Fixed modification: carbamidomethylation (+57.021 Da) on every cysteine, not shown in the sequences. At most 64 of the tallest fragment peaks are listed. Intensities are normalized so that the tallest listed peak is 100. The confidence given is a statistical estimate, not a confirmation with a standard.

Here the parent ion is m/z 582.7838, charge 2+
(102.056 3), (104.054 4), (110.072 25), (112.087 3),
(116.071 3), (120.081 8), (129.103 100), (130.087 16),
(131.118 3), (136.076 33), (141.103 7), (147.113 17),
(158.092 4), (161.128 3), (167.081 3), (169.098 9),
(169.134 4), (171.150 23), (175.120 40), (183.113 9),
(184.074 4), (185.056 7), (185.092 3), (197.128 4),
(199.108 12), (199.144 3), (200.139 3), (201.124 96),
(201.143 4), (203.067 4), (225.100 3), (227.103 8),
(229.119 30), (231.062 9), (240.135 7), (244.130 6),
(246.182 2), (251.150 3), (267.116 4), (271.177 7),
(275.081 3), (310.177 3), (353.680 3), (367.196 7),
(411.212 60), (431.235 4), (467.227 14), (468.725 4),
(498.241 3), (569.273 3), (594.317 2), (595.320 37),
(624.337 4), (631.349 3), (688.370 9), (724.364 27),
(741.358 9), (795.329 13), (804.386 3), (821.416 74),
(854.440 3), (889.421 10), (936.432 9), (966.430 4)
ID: DLDPEKYER, 0.90
Theoretical neutral mass: 1163.5459 Da; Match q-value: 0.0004; Stretches of unproven order: D1-L2, Y7-E8
Ion assignments:
| m/z | ion |
|---|---|
| 102.056 | imm E |
| 112.087 | imm R-NH3 |
| 136.076 | imm Y |
| 158.092 | y1-NH3+ |
| 175.120 | y1+ |
| 199.108 | PE-CO internal |
| 201.124 | a2+ |
| 227.103 | PE internal |
| 229.119 | b2+ |
| 353.680 | y5-H2O++ |
| 411.212 | y6++ |
| 467.227 | y3+ |
| 468.725 | y7++ |
| 595.320 | y4+ |
| 724.364 | y5+ |
| 804.386 | y6-NH3+ |
| 821.416 | y6+ |

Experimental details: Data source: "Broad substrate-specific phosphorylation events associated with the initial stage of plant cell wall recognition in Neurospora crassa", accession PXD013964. The sample was taken from Neurospora crassa. Experimental condition: strain: FGSC 2489; genotype: wild type; medium: Vogel's salts, pre-grown on 2% sucrose; treatment: cellobiose; dose: 0.5%; time: 2 minute. Cleavage enzyme: trypsin. These spectra were measured on Q Exactive.